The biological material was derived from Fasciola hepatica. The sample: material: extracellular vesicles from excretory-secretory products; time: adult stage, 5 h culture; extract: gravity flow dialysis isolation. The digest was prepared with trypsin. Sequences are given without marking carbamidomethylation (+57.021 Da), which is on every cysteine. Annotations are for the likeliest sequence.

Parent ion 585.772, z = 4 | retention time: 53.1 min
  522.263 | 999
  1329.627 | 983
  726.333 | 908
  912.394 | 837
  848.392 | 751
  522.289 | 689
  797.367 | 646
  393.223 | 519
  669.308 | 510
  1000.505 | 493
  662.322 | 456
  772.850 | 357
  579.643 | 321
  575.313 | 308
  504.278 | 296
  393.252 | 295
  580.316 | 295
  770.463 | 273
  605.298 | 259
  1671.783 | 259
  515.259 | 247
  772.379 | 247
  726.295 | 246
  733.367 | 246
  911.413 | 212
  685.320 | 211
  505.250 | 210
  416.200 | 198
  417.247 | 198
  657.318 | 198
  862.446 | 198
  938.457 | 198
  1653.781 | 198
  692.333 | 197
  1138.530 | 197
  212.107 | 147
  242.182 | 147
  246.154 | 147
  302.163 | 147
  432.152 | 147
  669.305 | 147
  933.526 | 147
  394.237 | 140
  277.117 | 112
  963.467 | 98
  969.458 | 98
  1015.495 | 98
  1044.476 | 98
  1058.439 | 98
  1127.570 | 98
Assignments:
246.154 → y2 +AR
393.223 → y3 +F
522.263 → y4 +E
669.305 → y5 +M(ox)
726.333 → y6 +G
797.367 → y7 +A
912.394 → y8 +D
1329.627 → b11
772.379 → b13++ +VD
1671.783 → b15 +AG
505.250 → y4-NH3
733.367 → y7-CH4SO
848.392 → y8-CH4SO
1653.781 → b15-H2O
Call: SDLKDNWNKNNVDAGM(ox)EFAR (probable, 90%)
Formula: C98H150N30O35S; Theoretical neutral mass: 2339.0601 Da; Matched intensity: 46%; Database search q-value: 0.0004; Protein: V-ral simian leukemia viral oncogene B (Ras GTP binding protein) (D915_002776, A0A4E0RVJ0); Measured neutral mass: 2339.059 Da